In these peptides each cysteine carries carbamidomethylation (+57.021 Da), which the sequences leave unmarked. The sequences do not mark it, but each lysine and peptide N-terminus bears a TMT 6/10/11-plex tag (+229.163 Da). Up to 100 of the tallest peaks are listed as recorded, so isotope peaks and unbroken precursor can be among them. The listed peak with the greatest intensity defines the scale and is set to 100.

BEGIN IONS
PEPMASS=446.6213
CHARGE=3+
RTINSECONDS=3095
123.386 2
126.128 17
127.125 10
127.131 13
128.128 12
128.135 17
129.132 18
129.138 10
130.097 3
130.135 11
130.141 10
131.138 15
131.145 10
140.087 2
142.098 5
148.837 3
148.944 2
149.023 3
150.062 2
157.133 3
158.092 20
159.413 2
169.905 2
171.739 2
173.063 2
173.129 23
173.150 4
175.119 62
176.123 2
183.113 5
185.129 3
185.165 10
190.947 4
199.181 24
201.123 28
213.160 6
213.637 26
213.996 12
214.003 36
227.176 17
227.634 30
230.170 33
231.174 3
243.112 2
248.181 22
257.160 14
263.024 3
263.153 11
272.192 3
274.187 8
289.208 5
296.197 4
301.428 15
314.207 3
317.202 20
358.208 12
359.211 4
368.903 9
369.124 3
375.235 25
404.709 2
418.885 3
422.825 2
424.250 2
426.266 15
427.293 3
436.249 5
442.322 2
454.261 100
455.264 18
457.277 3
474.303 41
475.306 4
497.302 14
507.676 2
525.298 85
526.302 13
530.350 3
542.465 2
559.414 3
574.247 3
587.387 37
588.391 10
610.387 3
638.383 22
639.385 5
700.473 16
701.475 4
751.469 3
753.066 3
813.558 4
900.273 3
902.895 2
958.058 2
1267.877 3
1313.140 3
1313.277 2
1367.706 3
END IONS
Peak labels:
175.12 y1
274.19 y2
375.24 y3
474.30 y4
587.39 y5
700.47 y6
813.56 y7
317.20 b1
454.26 b2
227.63 b2^2
525.30 b3
263.15 b3^2
638.38 b4
751.47 b5
158.09 y1-NH3
257.16 y2-NH3
358.21 y3-NH3
457.28 y4-NH3
436.25 b2-H2O
289.21 a1
426.27 a2
497.30 a3
610.39 a4
157.13 int(AL-CO)
173.13 int(VT-CO)
183.11 int(VT-H2O)
185.13 int(AL)
185.17 int(IV-CO)
199.18 int(LL-CO)
201.12 int(VT)
213.16 int(IV)
227.18 int(LL)
296.20 int(IVT-H2O)
314.21 int(IVT)
427.29 int(LIVT)
230.17 cleaved tag
126.13 reporter
127.13 reporter
127.13 reporter
128.13 reporter
128.14 reporter
129.13 reporter
129.14 reporter
130.14 reporter
130.14 reporter
131.14 reporter
131.15 reporter
176.12 y1 13C
231.17 cleaved tag 13C
359.21 y3-NH3 13C
455.26 b2 13C
475.31 y4 13C
526.30 b3 13C
588.39 y5 13C
639.39 b4 13C
701.48 y6 13C
Possible identities:
  SHALLIVTVR [confident]
Modified residues: only the fixed ones
Formula: C58[13C]4H109N16[15N]O15
Mass error: +2.0 ppm
Intensity explained: 81%
Cleavages seen: 9 of 9
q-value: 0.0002
Source protein: Kinesin-like protein KIFC3 (Kifc3, O35231)
Position in protein: 645-654
Neutral mass: 1336.842 Da
Order not shown by the fragments: none

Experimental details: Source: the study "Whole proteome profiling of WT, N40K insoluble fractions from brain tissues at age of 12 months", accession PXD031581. Derived from Mus musculus. Recorded for this sample: run type: fraction series; material: hippocampus; time: 12 months of age; extract: RIPA-insoluble fraction (8 M urea, 2% SDS); tmt mix: wild type and N40K transgenic; fraction: 28. Cleavage enzyme: trypsin. The measurements used Q Exactive HF as the mass spectrometer and HCD for fragmentation.